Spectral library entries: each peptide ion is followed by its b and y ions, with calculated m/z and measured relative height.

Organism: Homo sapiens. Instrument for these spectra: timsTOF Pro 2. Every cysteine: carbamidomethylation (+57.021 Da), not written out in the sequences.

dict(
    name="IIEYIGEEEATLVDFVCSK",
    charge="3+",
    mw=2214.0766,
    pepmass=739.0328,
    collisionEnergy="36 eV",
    Mz=[234.1448, 356.2180, 394.1755, 493.2439, 519.2813, 640.3123, 755.3392, 854.4077, 947.4720, 967.4918, 1068.5394, 1139.5765, 1147.5518, 1268.6191],
    y=[0.43, 1.00, 0.44, 0.38, 0.95, 0.38, 0.62, 0.38, 0.61, 0.41, 0.75, 0.80, 0.20, 0.54],
    label=["y2", "b3", "y3", "y4", "b4", "y5", "y6", "y7", "b8", "y8", "y9", "y10", "b10", "y11"]
)

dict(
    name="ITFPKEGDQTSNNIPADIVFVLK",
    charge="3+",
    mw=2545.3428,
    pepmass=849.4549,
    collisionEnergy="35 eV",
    Mz=[260.1969, 501.3051, 506.3337, 557.8472, 659.8173, 716.8388, 718.4861, 773.3808, 773.4192, 888.4462, 971.4813, 1001.6030, 1044.5522, 1093.0786, 1166.6128, 1432.6703, 1545.7544],
    y=[0.14, 0.56, 0.12, 0.58, 0.51, 0.35, 0.58, 0.81, 0.71, 0.16, 0.31, 1.00, 0.27, 0.62, 0.64, 0.26, 0.12],
    label=["y2", "y9++", "y4", "y10++", "b12++", "b13++", "y6", "b14++", "b7", "b8", "b18++", "y9", "y19++", "y20++", "y21++", "b13", "b14"]
)

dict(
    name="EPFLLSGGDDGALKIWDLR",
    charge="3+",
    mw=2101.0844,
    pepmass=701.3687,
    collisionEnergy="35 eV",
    Mz=[288.2030, 403.2299, 536.3191, 589.3093, 593.8326, 651.3461, 679.8568, 702.3933, 708.3675, 751.8835, 808.4255, 830.4883, 850.4381, 943.5724, 1186.6578, 1615.8439],
    y=[0.37, 0.19, 0.75, 1.00, 0.98, 0.69, 0.82, 0.36, 0.31, 0.60, 0.49, 0.85, 0.63, 0.15, 0.16, 0.36],
    label=["y2", "y3", "y9++", "y4", "y10++", "y11++", "y12++", "y5", "y13++", "y14++", "y15++", "y6", "b16++", "y7", "y10", "y15"]
)

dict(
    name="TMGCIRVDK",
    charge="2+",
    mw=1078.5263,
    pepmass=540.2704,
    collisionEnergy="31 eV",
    Mz=[361.2082, 450.1476, 517.3093, 630.3933, 790.4240, 847.4454, 933.4281, 978.4860],
    y=[0.37, 0.55, 0.27, 0.52, 0.12, 1.00, 0.24, 0.14],
    label=["y3", "b4", "y4", "y5", "y6", "y7", "b8", "y8"]
)

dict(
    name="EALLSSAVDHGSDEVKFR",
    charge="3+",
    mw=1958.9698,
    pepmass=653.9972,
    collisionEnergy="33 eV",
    Mz=[201.0870, 314.1711, 322.1874, 450.2823, 469.2405, 514.2871, 537.7700, 584.2856, 595.2834, 644.8177, 678.3933, 680.3362, 723.8522, 767.3682, 823.9103, 880.4523, 915.9709, 937.4738, 1074.5327, 1189.5596, 1359.6652, 1446.6971],
    y=[0.31, 0.18, 0.27, 0.16, 0.71, 0.16, 0.08, 0.43, 0.24, 0.43, 0.16, 0.61, 0.35, 0.16, 1.00, 0.24, 0.26, 0.23, 0.30, 0.43, 0.07, 0.07],
    label=["b2", "b3", "y2", "y3", "y8++", "b5", "y9++", "b12++", "y10++", "y11++", "y5", "y12++", "y13++", "y14++", "y15++", "y7", "y17++", "y8", "y9", "y10", "y12", "y13"]
)

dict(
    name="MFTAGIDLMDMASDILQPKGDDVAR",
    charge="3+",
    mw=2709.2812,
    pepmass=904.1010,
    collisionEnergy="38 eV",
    Mz=[279.1162, 345.2245, 380.1638, 429.2274, 451.2010, 508.2224, 549.7988, 606.3408, 621.3065, 663.8542, 707.3702, 736.3334, 742.8888, 849.4175, 857.4476, 865.9225, 931.4427, 987.9848, 1045.4983, 1098.5902, 1102.0403, 1130.5510, 1166.0696, 1211.6743, 1216.5934, 1290.1277, 1484.7704],
    y=[1.00, 0.66, 0.30, 0.64, 0.61, 0.28, 0.76, 0.73, 0.15, 0.84, 0.39, 0.47, 0.14, 0.66, 0.59, 0.59, 0.14, 0.73, 0.59, 0.31, 0.38, 0.68, 0.85, 0.35, 0.55, 0.47, 0.32],
    label=["b2", "y3", "b3", "y8++", "b4", "b5", "y10++", "y11++", "b6", "y12++", "y13++", "b7", "y14++", "b8", "y8", "y16++", "y17++", "y18++", "y19++", "y10", "y20++", "y21++", "y22++", "y11", "y23++", "y24++", "y14"]
)

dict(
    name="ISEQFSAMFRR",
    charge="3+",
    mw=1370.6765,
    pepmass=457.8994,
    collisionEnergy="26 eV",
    Mz=[305.1681, 331.2201, 340.6867, 457.7369, 521.7662, 586.2875, 609.3290, 629.8035, 680.3661, 767.3981, 1042.5251],
    y=[0.48, 0.14, 0.17, 0.49, 0.58, 0.34, 0.16, 1.00, 0.15, 0.23, 0.07],
    label=["y4++", "y2", "y5++", "y7++", "y8++", "y9++", "y4", "y10++", "y5", "y6", "y8"]
)

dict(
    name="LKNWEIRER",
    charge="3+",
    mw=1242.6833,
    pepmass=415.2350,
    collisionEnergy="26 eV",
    Mz=[242.1863, 287.1770, 304.1616, 351.6983, 444.7379, 501.7594, 565.8069, 573.3467, 702.3893, 784.4352, 888.4686],
    y=[0.25, 0.16, 0.06, 0.29, 0.47, 1.00, 0.65, 0.13, 0.15, 0.18, 0.15],
    label=["b2", "y4++", "y2", "y5++", "y6++", "y7++", "y8++", "y4", "y5", "b6", "y6"]
)

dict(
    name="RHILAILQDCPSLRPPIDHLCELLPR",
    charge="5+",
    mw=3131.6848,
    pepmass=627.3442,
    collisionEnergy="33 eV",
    Mz=[204.1293, 407.2514, 473.3033, 498.3398, 519.2817, 520.3354, 591.3726, 627.3824, 633.3372, 704.4566, 730.3900, 787.4131, 817.5406, 900.4971, 957.0249, 1037.0403, 1037.5560, 1094.5537, 1158.5830],
    y=[1.00, 0.45, 0.58, 0.13, 0.35, 0.56, 0.94, 0.26, 0.63, 0.55, 0.67, 0.87, 0.17, 0.15, 0.55, 0.49, 0.13, 0.33, 0.42],
    label=["b3++", "b3", "b8++", "y4", "y8++", "b4", "b5", "y5", "y10++", "b6", "y12++", "y6", "b7", "y7", "y16++", "y17++", "y8", "y18++", "y19++"]
)